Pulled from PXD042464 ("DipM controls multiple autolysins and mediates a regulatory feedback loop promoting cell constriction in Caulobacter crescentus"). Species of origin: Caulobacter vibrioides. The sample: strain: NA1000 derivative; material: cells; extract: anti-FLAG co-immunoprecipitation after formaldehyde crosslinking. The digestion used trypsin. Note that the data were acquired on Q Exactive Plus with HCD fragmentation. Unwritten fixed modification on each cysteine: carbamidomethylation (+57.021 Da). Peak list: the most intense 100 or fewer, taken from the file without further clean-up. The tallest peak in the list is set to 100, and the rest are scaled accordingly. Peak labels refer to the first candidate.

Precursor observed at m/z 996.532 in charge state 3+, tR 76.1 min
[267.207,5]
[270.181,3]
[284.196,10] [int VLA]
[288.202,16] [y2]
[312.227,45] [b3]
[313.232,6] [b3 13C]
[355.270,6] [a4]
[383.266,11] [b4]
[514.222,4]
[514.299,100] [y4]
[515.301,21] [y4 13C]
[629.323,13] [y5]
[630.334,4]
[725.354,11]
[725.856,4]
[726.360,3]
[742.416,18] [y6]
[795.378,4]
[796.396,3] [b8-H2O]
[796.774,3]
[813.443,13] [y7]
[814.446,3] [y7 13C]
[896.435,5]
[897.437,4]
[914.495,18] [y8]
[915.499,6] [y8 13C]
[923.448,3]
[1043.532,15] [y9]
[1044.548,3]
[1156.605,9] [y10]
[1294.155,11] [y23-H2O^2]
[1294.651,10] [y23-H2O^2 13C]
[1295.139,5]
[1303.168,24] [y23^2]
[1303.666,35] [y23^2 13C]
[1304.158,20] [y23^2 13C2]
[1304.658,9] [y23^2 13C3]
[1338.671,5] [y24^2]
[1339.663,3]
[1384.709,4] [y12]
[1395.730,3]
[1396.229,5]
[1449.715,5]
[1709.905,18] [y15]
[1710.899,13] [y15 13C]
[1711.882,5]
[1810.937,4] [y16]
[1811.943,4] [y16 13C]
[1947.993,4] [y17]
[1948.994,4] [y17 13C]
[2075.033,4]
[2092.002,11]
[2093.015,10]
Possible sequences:
- VVLAPSCSLLHTPIDLDLETALDPEIR	99%
Elemental formula: C132H219N33O43S | Monoisotopic mass: 2986.5685 Da | Bonds covered: 14 of 26 | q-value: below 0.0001 | Order not shown by the fragments: V1-L3, P5-L10, P13-D15, L16-D17, P24-E25, I26-R27